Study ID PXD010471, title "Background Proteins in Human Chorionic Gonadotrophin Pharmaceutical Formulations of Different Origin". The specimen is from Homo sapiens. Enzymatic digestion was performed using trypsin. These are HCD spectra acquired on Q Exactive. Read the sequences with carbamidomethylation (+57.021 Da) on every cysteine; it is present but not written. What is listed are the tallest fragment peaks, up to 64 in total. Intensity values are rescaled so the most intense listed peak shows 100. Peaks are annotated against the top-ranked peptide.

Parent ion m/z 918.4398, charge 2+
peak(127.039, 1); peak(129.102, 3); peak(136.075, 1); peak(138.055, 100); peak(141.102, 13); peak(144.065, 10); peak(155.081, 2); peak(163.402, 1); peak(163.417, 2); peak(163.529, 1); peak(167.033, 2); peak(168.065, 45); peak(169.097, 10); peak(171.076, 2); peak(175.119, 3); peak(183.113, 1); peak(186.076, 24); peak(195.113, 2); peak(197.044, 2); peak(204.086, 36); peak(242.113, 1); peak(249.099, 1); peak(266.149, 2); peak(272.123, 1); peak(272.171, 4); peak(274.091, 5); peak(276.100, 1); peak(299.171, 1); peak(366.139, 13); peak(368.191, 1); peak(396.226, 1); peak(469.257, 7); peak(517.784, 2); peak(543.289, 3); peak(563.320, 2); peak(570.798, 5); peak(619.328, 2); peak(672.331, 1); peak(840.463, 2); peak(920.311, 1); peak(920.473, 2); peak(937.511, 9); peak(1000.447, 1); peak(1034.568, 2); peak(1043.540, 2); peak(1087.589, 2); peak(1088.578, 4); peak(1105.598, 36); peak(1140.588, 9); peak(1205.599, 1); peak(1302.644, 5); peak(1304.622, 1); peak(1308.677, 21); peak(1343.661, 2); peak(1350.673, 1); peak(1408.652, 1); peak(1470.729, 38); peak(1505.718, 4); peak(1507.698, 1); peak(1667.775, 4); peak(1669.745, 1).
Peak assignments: 175.119 y1; 543.289 y5; 840.463 y8; 937.511 y9; 469.257 y9++; 1034.568 y10; 517.784 y10++; 169.097 b2; 266.149 b3; 563.320 b6; 920.473 y9-NH3; 141.102 a2; 138.055 ox HexNAc fragment; 144.065 ox HexNAc fragment; 168.065 ox HexNAc-2H2O; 186.076 ox HexNAc-H2O; 204.086 ox HexNAc; 366.139 ox HexHexNAc; 1105.598 Y0; 1308.677 Y1; 195.113 PP internal; 272.123 SPS internal
Best hit: APPPSLPSPSR with O-linked sugar of composition HexNAc2Hex2 (+730.264 Da) (unlocalised)
Reliability: 90%
Also possible: none